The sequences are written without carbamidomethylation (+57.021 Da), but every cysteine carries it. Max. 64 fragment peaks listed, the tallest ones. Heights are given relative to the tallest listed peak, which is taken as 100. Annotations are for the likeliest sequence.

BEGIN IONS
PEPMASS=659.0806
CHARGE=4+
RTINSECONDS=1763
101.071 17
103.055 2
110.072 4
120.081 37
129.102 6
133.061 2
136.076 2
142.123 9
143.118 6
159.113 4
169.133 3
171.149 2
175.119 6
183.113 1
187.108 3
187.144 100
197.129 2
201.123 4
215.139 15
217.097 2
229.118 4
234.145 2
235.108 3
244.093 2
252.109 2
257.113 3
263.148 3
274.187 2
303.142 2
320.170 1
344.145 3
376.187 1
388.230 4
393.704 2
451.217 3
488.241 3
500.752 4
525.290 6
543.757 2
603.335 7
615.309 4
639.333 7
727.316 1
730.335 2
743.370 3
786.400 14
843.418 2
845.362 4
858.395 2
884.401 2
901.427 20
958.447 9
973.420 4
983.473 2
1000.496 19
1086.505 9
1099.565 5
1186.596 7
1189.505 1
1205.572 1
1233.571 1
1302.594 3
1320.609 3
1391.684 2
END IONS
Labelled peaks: 175.119 [y1], 274.187 [y2], 388.230 [y3], 525.290 [y4], 263.148 [y4^2], 639.333 [y5], 320.170 [y5^2], 786.400 [y6], 393.704 [y6^2], 901.427 [y7], 451.217 [y7^2], 1000.496 [y8], 500.752 [y8^2], 1099.565 [y9], 1186.596 [y10], 215.139 [b2], 884.401 [y7-17], 983.473 [y8-17], 197.129 [b2-18], 187.144 [a2], 159.113 [internal SV-28], 187.108 [internal SV], 201.123 [internal LD-28], 217.097 [internal FS-18], 229.118 [internal LD], 235.108 [internal FS], 244.093 [internal DQ], 252.109 [internal NH], 344.145 [internal LDD], 101.071 [immonium Q], 110.072 [immonium H], 120.081 [immonium F]
What it could be:
* TILDDLRTEDQFSVVDFNHNVR [very strong]
Mods: none; Theoretical neutral mass: 2632.2881 Da; Backbone bonds with an ion: 11 of 21; Neutral mass: 2632.293 Da

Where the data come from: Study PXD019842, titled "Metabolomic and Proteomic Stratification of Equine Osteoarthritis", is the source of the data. Sample: Equus caballus. Synovial fluid treated with hyaluronidase and filtered; native or ProteoMiner-depleted; trypsin (plus Lys-C for depleted) digestion; nanoLC Q Exactive, 60, 90 or 120 min gradients. For digestion, trypsin was used. Instrument = Q Exactive.